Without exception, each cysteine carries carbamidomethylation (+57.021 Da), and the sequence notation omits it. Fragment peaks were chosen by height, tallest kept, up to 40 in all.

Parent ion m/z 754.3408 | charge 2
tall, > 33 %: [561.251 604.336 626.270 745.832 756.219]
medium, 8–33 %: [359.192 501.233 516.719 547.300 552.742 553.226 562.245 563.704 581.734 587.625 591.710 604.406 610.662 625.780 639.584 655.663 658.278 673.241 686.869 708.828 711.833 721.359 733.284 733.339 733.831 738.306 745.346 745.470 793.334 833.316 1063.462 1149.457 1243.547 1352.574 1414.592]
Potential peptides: {"SAVENCQDSWRR": 0.65}
Labelled peaks:
- y4+, 604.336
- y8++, 561.251
- y9++, 625.780
- b5+, 501.233
- y8-NH3++, 552.742
- b11-H2O++, 658.278
- precursor-H2O++, 745.346
- precursor-NH3++, 745.832

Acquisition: Sample species: Ovis aries. Cleavage enzyme: trypsin. Measurements were performed with timsTOF Pro as the instrument.